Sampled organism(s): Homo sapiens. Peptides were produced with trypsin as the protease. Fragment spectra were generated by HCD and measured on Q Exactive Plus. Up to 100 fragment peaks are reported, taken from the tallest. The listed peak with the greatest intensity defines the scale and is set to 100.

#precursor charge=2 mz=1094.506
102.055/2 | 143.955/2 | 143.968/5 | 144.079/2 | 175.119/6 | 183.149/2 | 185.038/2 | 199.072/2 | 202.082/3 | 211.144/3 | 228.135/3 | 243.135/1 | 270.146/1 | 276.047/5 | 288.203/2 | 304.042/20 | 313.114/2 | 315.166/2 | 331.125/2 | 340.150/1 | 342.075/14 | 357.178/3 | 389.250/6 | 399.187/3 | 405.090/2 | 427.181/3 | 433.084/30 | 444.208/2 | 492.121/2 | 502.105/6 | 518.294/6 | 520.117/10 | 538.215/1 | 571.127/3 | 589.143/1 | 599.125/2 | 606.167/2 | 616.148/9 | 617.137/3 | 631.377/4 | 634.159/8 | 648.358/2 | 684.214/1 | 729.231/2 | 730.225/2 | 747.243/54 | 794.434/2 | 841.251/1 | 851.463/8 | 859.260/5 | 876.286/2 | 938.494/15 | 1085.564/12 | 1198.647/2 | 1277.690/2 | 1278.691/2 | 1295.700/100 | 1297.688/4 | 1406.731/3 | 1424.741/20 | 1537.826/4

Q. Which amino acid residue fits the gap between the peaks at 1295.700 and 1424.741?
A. Taking the difference yields 129.041, in agreement with glutamate (E), residue mass 129.043.

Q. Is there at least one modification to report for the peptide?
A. Yes. Modification(s): carbamidomethylation on C1 and carbamidomethylation on C2.

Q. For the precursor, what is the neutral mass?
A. The calculation (m/z − 1.00728) × 2 returns 2186.997 Da.

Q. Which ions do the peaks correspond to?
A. y1 +R at 175.119, y2 +L at 288.203, y3 +T at 389.250, y4 +E at 518.294, y5 +I at 631.377, y6 +Y at 794.434, y7 +G at 851.463, y8 +S at 938.494, y9 +F at 1085.564, y10 +L at 1198.647, y11 +P at 1295.700, y11^2+ at 648.358, y12 +E at 1424.741, y13 +L at 1537.826, y11-18 at 1277.690, y12-18 at 1406.731, b5-17 at 634.159, b6-17 at 747.243, b7-17 at 876.286, internal PL-28 at 183.149, internal SN at 202.082, internal PL at 211.144, internal NL at 228.135, internal LE at 243.135, internal ESN-18 at 313.114, internal SNL at 315.166, internal ESN at 331.125, internal NLE at 357.178, internal ESNL at 444.208, imm E at 102.055, y11-18 iso1 at 1278.691

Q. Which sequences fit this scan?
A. C(+57.02)C(+57.02)ESNLEPLFSGYIETLR [confident]